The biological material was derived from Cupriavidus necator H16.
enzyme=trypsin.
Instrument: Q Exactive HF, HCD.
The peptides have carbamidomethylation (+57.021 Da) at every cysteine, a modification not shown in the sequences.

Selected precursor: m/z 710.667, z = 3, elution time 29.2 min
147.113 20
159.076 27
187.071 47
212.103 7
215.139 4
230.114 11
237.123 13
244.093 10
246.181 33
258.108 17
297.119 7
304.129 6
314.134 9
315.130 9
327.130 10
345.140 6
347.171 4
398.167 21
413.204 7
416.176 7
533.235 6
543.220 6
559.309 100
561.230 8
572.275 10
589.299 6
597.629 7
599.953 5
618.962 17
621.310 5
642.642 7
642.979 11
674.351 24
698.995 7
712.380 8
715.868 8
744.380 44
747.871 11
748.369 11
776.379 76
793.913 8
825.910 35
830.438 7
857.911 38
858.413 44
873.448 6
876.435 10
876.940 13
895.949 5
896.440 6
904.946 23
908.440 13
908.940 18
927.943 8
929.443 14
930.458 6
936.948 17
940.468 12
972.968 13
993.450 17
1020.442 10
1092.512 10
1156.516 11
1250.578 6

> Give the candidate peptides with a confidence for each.
ADAGTYGM[+15.9949]GIM[+15.9949]TVRDPSEVK
Conf.: 99%

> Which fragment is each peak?
y1 = 147.11, a2 = 159.08, b2 = 187.07, a3 = 230.11, internal-DAG = 244.09, y2 = 246.18, b3 = 258.11, b4-H2O = 297.12, internal-PSE = 314.13, b4 = 315.13, internal-DAGT = 345.14, b5-H2O = 398.17, internal-PSEV = 413.20, b5 = 416.18, y5 = 559.31, b6-H2O = 561.23, y10^2 = 589.30, y12^2 = 674.35, y13-CH4SO^2 = 715.87, y14-CH4SO^2 = 744.38, y13^2 = 747.87, y13^2 iso1 = 748.37, y14^2 = 776.38, y15-CH4SO^2 = 825.91, y7 = 830.44, y15^2 = 857.91, y15^2 iso1 = 858.41, y16-CH4SO^2 = 876.44, y16-CH4SO^2 iso1 = 876.94, y17-CH4SO^2 = 904.95, y16^2 = 908.44, y16^2 iso1 = 908.94, y17-H2O^2 = 927.94, y17^2 = 936.95